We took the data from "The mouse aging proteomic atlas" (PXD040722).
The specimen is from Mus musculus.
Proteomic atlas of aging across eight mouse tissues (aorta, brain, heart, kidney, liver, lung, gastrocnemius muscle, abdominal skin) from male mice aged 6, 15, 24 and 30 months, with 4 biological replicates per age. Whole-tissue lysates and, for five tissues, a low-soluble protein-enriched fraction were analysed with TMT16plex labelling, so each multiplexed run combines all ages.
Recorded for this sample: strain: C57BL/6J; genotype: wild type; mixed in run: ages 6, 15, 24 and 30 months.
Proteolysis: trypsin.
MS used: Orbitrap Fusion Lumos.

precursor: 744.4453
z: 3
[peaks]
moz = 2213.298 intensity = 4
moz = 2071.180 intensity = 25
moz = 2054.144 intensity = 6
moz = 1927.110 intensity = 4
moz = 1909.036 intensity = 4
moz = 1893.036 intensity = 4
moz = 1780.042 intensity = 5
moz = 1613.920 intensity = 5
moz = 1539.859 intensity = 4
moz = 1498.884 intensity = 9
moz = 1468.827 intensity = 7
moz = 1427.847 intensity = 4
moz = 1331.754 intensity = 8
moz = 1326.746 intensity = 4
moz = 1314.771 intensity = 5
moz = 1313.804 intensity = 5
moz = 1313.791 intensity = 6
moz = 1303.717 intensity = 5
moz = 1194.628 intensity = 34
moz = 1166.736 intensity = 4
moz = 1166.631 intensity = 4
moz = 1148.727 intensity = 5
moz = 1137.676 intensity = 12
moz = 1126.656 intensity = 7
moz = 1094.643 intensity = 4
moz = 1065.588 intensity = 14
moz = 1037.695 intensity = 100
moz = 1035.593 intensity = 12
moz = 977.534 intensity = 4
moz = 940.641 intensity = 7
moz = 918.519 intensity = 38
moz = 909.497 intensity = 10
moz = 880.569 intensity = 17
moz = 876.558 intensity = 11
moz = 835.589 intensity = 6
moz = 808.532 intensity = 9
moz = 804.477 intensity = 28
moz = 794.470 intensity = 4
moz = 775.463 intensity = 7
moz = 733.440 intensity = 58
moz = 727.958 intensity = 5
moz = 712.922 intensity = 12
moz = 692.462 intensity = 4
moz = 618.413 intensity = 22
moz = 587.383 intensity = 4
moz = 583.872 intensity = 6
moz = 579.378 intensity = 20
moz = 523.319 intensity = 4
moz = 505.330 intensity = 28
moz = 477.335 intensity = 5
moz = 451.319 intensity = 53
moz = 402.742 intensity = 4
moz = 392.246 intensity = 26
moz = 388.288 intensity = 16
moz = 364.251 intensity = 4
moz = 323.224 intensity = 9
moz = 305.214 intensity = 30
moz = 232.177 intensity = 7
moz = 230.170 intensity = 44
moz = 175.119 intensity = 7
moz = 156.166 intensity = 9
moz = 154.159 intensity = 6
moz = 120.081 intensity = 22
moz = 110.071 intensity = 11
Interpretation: [TMTpro]-SLLDANFEPGK[TMTpro]K[TMTpro] (confidence 99%)
Mods: a TMTpro tag on the N-terminus, a TMTpro tag on K11 and a TMTpro tag on K12 | Molecular formula: C83[13C]21H170N18[15N]6O28 | Calculated monoisotopic mass: 2230.3143 Da | Share of listed intensity explained: 60% | Backbone bonds with an ion: 10 of 11 | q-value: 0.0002 | Taxon: Mus musculus | Residues the ladder does not order: G10-K11
What each peak is: {"y4": 1037.695, "b4": 733.440, "y1": 451.319, "b6": 918.519, "b8": 1194.628, "intact tag": 305.214, "b2": 505.330, "b5": 804.477, "b1": 392.246, "b3": 618.413, "F immonium": 120.081, "b7": 1065.588, "y8": 1498.884, "y3": 940.641, "y5^2": 583.872, "y5-18": 1148.727, "a2": 477.335, "y9": 1613.920, "y6": 1313.804, "a8": 1166.631, "y5": 1166.736, "y7": 1427.847, "a1": 364.251, "int. PGK[TMTpro]": 587.383}